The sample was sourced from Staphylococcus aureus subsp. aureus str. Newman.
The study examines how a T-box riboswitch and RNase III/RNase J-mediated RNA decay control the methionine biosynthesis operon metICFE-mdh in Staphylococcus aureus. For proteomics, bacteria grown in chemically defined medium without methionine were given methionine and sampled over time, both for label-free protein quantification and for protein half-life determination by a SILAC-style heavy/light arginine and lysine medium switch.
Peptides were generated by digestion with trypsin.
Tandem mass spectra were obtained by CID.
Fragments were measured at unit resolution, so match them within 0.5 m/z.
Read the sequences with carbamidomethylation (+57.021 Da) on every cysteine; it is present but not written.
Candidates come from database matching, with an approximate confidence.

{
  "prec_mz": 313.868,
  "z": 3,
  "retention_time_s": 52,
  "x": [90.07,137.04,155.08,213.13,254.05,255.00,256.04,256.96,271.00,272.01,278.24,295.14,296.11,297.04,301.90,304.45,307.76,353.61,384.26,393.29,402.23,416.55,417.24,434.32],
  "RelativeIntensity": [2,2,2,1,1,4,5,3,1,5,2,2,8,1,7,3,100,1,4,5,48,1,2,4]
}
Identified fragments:
ion	m/z
y3	434.32
y7^2	402.23
y1-H2O	137.04
b7-H2O^2	384.26
parent-H2O^3	307.76
Best candidate: K[+8.0142]PNSALR[+10.0083]K[+8.0142] (confidence 0.90)
PTMs: a heavy SILAC label on K1, a heavy SILAC label on R7 and a heavy SILAC label on K8
Molecular formula: C21[13C]18H72N6[15N]8O11
Monoisotopic mass: 938.5872 Da
Bonds covered: 2 of 7
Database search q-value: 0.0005
From protein: Small ribosomal subunit protein uS12 (rpsL, A6QEJ7)
Observed mass: 938.582 Da